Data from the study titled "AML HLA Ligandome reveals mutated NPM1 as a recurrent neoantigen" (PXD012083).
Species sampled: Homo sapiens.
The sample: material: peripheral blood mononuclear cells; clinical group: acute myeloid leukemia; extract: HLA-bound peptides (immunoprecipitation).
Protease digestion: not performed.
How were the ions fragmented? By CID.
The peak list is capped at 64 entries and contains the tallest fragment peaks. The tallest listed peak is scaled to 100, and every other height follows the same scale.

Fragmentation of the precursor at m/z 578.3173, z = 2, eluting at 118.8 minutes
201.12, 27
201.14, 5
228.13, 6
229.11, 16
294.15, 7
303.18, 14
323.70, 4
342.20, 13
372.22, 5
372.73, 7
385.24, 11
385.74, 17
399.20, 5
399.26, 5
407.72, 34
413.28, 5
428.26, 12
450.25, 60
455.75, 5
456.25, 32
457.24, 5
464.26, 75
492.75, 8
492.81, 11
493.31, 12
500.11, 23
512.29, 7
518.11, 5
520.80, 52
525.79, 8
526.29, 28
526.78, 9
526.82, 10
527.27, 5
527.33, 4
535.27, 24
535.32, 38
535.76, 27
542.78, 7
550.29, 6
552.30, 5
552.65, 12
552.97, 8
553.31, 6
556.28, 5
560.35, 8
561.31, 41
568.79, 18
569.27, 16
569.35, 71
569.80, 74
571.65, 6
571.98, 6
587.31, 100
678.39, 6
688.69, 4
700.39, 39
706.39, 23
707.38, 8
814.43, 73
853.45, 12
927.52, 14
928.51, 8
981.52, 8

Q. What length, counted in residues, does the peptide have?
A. 9 residues in total.

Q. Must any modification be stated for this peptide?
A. None to report.

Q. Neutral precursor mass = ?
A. Using (m/z − 1.00728) × 2, the mass is 1154.620 Da.

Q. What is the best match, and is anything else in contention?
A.
1. DLINIHFQR, 99%

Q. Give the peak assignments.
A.
  294.15 y4++
  303.18 y2
  342.20 b3
  399.20 y6-NH3++
  407.72 y6++
  450.25 y3
  455.75 y7-NH3++
  456.25 b4
  464.26 y7++
  512.29 y8-NH3++
  520.80 y8++
  552.30 b5-NH3
  587.31 y4
  700.39 y5
  706.39 b6
  814.43 y6
  853.45 b7
  927.52 y7
  981.52 b8

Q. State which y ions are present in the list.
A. y2, y3, y4, y5, y6, y7 and y8.

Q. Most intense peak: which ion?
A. For m/z 587.31, the assignment is y4: the last 4 residues (HFQR), charge 1+.